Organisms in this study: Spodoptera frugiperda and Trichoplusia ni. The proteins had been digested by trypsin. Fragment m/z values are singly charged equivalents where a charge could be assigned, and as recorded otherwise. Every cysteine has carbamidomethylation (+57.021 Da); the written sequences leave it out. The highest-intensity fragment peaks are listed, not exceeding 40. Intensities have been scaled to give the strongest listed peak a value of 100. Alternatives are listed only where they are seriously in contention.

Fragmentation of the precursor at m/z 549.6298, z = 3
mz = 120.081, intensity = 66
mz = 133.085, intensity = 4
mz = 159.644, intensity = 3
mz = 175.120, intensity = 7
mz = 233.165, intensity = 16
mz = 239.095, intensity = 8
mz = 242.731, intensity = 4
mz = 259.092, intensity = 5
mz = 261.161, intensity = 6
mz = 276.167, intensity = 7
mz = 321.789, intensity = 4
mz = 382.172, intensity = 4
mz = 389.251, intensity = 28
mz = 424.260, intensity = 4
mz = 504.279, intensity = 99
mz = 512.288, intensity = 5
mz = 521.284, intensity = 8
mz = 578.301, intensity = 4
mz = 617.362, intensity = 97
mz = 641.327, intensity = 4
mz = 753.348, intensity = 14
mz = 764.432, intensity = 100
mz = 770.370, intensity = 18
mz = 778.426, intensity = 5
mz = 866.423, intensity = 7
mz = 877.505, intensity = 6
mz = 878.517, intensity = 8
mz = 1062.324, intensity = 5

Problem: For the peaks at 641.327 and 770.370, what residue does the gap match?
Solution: With a residue mass of 129.043, glutamate (E) matches the gap of 129.043.

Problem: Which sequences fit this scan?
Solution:
- LNQGVEELFLDLTR: 0.99

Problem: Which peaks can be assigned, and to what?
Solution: 120.081: immonium F; 175.120: y1; 233.165: int LF-CO; 259.092: int EE; 261.161: int LF; 276.167: y2; 389.251: y3; 504.279: y4; 512.288: b5; 617.362: y5; 641.327: b6; 753.348: b7-NH3; 764.432: y6; 770.370: b7; 866.423: b8-NH3

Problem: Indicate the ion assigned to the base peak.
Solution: At m/z 764.432: y6, corresponding to the last 6 residues (FLDLTR), charge 1+.

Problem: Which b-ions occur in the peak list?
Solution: b5, b6 and b7.

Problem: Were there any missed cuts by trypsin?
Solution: None.